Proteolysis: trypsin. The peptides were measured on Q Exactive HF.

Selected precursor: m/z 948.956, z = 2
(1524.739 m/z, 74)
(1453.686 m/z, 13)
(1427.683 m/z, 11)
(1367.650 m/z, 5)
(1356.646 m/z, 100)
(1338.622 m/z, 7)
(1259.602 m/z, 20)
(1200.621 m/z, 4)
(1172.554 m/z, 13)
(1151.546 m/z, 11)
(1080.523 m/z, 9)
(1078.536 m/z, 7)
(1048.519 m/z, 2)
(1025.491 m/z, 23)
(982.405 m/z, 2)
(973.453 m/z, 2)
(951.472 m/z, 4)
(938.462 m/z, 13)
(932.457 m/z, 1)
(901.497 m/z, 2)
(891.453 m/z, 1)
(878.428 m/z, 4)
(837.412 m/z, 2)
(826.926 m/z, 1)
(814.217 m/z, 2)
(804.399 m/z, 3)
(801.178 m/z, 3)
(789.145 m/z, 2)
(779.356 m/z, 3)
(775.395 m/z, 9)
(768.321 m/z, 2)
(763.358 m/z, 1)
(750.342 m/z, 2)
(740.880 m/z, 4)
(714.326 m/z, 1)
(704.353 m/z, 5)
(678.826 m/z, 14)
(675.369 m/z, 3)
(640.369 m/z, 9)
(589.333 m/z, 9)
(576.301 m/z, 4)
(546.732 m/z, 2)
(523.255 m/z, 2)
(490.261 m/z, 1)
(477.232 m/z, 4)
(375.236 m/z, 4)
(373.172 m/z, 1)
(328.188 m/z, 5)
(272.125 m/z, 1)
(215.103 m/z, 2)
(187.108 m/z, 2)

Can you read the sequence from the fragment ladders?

The precursor ion (m/z 948.956, charge 2+) has a neutral mass of 1895.897 Da.

The y series goes from the C-terminus, and its starting value is water plus a proton (19.018):
y? 375.236: +356.218 = an unresolved gap
y? 490.261: +115.025 = D
y? 589.333: +99.072 = V
y? 704.353: +115.020 = D
y? 775.395: +71.042 = A
y? 938.462: +163.067 = Y
y? 1025.491: +87.029 = S
y? 1172.554: +147.063 = F
y? 1259.602: +87.048 = S
y? 1356.646: +97.044 = P
y? 1427.683: +71.037 = A
y? 1524.739: +97.056 = P
From the final y ion to the whole peptide (MH+): 372.17 = a gap consistent with W + W

b series, N-terminal residue first, counted from a proton (1.007):
b2 215.103: +214.096 = a mass that would fit D + V
b3 272.125: +57.022 = G
b4 373.172: +101.047 = T

Putting the steps together: [214.096]GTPAPSFSYADVD[356.218]. This is not a full sequence.

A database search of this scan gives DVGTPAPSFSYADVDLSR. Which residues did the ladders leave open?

Gap 214.096 -> DV (214.095)
Gap 356.218 -> LSR (356.217)
Its calculated mass is 1895.890 Da, and the precursor gives 1895.897.

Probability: 0.99
Fragment matches:
a2	187.108
b2	215.103
b3	272.125
int(VDL)	328.188
b4	373.172
y3	375.236
y4	490.261
b6-18	523.255
y5	589.333
y12(2+)	678.826
y6	704.353
y7	775.395
y15-18(2+)	804.399
y8	938.462
y9	1025.491
y10	1172.554
y11	1259.602
y12-18	1338.622
y12	1356.646
y13	1427.683
y14	1524.739